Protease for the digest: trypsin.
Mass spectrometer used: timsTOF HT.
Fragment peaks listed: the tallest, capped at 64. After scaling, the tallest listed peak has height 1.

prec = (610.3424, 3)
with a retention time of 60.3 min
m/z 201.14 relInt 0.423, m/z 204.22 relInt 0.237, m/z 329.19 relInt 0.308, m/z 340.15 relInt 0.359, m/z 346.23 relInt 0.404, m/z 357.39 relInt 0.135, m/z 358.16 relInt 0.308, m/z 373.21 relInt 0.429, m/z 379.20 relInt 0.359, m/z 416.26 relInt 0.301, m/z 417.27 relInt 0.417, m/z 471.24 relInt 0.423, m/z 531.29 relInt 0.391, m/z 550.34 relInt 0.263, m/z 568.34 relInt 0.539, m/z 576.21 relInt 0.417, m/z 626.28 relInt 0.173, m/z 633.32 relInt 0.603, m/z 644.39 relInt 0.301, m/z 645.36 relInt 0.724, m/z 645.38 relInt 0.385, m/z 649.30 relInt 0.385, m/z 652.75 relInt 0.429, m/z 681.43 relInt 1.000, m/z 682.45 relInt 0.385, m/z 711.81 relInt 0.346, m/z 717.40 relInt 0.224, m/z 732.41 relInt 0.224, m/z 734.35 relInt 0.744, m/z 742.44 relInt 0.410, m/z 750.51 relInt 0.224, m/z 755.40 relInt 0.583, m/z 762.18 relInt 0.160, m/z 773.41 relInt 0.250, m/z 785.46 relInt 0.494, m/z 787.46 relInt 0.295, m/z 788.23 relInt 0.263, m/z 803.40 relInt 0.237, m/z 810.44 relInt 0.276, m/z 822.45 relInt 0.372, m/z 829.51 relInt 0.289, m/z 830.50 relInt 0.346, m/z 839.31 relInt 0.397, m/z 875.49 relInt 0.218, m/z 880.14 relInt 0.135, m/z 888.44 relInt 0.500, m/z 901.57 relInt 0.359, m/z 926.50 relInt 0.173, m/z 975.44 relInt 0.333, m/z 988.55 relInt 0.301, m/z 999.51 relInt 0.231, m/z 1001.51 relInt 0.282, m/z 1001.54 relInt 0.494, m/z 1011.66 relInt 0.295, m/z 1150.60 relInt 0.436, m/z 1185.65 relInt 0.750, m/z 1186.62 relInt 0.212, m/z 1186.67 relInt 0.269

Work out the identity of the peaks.
416.26 y4; 531.29 y5; 550.34 b6-H2O; 568.34 b6; 681.43 b7; 755.40 y7-H2O; 773.41 y7; 888.44 y8; 1001.54 y9; 1185.65 b11

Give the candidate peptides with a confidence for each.
AKSPAIIFIDEIDAIGR
How sure: secure

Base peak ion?
At m/z 681.43: b7, corresponding to the first 7 residues (AKSPAII), charge 1+.

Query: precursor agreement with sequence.
-2.2 ppm, based on a calculated m/z of 610.3438.

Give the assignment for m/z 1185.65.
The ion at m/z 1185.65 is b11, corresponding to the first 11 residues (AKSPAIIFIDE), charge 1+.